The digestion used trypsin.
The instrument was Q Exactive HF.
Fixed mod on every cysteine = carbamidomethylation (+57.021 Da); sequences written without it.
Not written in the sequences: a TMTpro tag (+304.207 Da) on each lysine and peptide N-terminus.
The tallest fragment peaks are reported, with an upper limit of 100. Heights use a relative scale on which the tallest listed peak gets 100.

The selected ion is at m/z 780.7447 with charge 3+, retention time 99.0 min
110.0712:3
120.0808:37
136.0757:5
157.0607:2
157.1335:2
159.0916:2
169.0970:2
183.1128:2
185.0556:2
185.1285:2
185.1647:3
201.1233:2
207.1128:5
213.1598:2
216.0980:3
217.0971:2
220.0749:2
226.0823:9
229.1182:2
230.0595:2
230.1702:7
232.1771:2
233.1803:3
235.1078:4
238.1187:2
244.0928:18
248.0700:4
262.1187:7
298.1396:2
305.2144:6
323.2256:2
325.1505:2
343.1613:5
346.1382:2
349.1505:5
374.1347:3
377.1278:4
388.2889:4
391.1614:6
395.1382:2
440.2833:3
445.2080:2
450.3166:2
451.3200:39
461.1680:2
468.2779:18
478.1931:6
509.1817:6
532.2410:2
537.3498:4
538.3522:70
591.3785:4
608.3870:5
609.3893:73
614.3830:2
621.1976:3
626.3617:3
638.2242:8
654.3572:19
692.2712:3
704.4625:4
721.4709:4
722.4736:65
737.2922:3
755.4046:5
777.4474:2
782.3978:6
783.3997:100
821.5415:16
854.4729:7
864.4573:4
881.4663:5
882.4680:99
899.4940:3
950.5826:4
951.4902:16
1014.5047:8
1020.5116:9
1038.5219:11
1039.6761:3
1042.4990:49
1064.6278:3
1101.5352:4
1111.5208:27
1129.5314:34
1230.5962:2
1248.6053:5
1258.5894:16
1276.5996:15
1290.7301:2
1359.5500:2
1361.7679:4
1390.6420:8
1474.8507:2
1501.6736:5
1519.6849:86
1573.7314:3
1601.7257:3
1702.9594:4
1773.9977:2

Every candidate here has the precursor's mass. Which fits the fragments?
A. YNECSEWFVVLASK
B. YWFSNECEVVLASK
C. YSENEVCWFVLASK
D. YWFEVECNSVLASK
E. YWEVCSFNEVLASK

YWEVCSFNEVLASK, listed as E. Matched b and y ions per candidate: 7 for A, 8 for B, 7 for C, 8 for D and 16 for E.

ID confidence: 99%
Peak annotations:
451.3200 → y1
538.3522 → y2
609.3893 → y3
722.4736 → y4
821.5415 → y5
950.5826 → y6
1064.6278 → y7
468.2779 → b1
654.3572 → b2
783.3997 → b3
882.4680 → b4
1042.4990 → b5
1129.5314 → b6
1276.5996 → b7
1390.6420 → b8
1519.6849 → b9
591.3785 → y3-H2O
704.4625 → y4-H2O
864.4573 → b4-H2O
1111.5208 → b6-H2O
1258.5894 → b7-H2O
1501.6736 → b9-H2O
1601.7257 → b10-NH3
440.2833 → a1
626.3617 → a2
755.4046 → a3
854.4729 → a4
1014.5047 → a5
1101.5352 → a6
1248.6053 → a7
157.1335 → int LA-CO
185.1285 → int LA
185.1647 → int VL-CO
201.1233 → int EV-CO
207.1128 → int SF-CO
213.1598 → int VL
216.0980 → int NE-CO
217.0971 → int SF-H2O
220.0749 → int CS-CO
226.0823 → int NE-H2O
229.1182 → int EV
230.0595 → int CS-H2O
235.1078 → int SF
244.0928 → int NE
248.0700 → int CS
262.1187 → int FN
325.1505 → int NEV-H2O
343.1613 → int NEV
349.1505 → int SFN
377.1278 → int CSF-H2O
391.1614 → int FNE
395.1382 → int CSF
478.1931 → int SFNE
509.1817 → int CSFN
120.0808 → imm(F)
136.0757 → imm(Y)
159.0916 → imm(W)
305.2144 → whole tag